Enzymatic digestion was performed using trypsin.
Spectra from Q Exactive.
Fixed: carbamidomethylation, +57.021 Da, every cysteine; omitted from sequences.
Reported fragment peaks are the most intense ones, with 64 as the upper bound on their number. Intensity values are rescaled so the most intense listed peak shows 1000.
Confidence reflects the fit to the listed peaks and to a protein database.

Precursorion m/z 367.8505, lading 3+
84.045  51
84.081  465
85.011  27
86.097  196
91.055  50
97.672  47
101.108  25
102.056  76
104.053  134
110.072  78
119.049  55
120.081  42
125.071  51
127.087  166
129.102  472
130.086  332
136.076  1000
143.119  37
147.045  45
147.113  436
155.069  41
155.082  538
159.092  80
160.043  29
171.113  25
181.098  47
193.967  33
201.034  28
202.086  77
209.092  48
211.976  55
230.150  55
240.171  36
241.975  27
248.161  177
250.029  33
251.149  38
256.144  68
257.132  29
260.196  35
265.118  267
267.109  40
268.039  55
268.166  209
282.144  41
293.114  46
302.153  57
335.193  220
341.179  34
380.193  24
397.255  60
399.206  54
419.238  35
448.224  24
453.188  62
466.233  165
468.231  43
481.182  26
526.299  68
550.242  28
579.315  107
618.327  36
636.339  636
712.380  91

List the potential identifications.
YEPWEHLK
Probability correct: 99%

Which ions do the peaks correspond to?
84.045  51 [imm E-H2O]
84.081  465 [imm K-NH3]
85.011  27 [unassigned]
86.097  196 [imm L/I]
91.055  50 [unassigned]
97.672  47 [unassigned]
101.108  25 [imm K]
102.056  76 [imm E]
104.053  134 [unassigned]
110.072  78 [imm H]
119.049  55 [unassigned]
120.081  42 [unassigned]
125.071  51 [unassigned]
127.087  166 [unassigned]
129.102  472 [y1-H2O]
130.086  332 [y1-NH3]
136.076  1000 [imm Y]
143.119  37 [unassigned]
147.045  45 [unassigned]
147.113  436 [y1]
155.069  41 [unassigned]
155.082  538 [unassigned]
159.092  80 [imm W]
160.043  29 [unassigned]
171.113  25 [unassigned]
181.098  47 [unassigned]
193.967  33 [unassigned]
201.034  28 [unassigned]
202.086  77 [unassigned]
209.092  48 [unassigned]
211.976  55 [unassigned]
230.150  55 [unassigned]
240.171  36 [unassigned]
241.975  27 [unassigned]
248.161  177 [unassigned]
250.029  33 [unassigned]
251.149  38 [unassigned]
256.144  68 [unassigned]
257.132  29 [unassigned]
260.196  35 [y2]
265.118  267 [a2]
267.109  40 [unassigned]
268.039  55 [unassigned]
268.166  209 [unassigned]
282.144  41 [unassigned]
293.114  46 [b2]
302.153  57 [unassigned]
335.193  220 [unassigned]
341.179  34 [unassigned]
380.193  24 [int. EHL]
397.255  60 [y3]
399.206  54 [unassigned]
419.238  35 [unassigned]
448.224  24 [unassigned]
453.188  62 [int. WEH]
466.233  165 [unassigned]
468.231  43 [unassigned]
481.182  26 [unassigned]
526.299  68 [y4]
550.242  28 [int. PWEH]
579.315  107 [unassigned]
618.327  36 [unassigned]
636.339  636 [unassigned]
712.380  91 [y5]

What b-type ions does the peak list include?
b2.

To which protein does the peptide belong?
Uncharacterized protein (LtaPh_1500700, A0A640KBX9, Leishmania tarentolae), residues 28 to 35.